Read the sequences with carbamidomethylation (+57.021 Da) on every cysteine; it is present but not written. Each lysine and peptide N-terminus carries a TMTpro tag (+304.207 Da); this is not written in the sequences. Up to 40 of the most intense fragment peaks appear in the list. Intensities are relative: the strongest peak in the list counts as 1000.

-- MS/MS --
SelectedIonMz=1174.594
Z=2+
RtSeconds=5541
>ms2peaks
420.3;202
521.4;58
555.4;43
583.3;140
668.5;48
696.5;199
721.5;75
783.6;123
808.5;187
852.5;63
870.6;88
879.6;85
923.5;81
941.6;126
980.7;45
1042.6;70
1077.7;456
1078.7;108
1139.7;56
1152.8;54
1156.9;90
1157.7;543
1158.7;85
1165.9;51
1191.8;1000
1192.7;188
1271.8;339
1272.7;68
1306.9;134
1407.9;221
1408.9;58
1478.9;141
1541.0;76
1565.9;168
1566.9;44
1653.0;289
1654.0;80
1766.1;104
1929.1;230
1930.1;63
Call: DYLSSATDNPTASSLFAQR
Confidence: 99%
Modified residues: only the fixed ones
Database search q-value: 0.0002
From protein: Unconventional myosin-Ig (MYO1G, B0I1T2)
Measured neutral mass: 2347.173 Da
Interpreted peaks:
- y4, 521.4
- y6 +SL, 721.5
- y7 +S, 808.5
- y8 +A, 879.6
- y9 +T, 980.7
- y10 +P, 1077.7
- y11 +N, 1191.8
- y12 +D, 1306.9
- y13 +T, 1407.9
- y14 +A, 1478.9
- y15 +S, 1565.9
- y16 +S, 1653.0
- y17 +L, 1766.1
- y18 +Y, 1929.1
- b1 +D, 420.3
- b2 +Y, 583.3
- b3 +L, 696.5
- b4 +S, 783.6
- b5 +S, 870.6
- b6 +A, 941.6
- b7 +T, 1042.6
- b8 +D, 1157.7
- b9 +N, 1271.8
- b12 +PTA, 1541.0
- b5-18, 852.5
- b6-18, 923.5
- b8-18, 1139.7
- a2, 555.4
- a3, 668.5
- parent-18^2, 1165.9
- y10 iso1, 1078.7
- b8 iso1, 1158.7
- y11 iso1, 1192.7
- b9 iso1, 1272.7
- y13 iso1, 1408.9
- y15 iso1, 1566.9
- y16 iso1, 1654.0
- y18 iso1, 1930.1

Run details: The sample comes from Homo sapiens. Conditions of this sample: strain: Ramos; material: cells. Proteolysis was carried out with trypsin. Fragmentation | CID. MS2 resolution: low (0.5 m/z tolerance).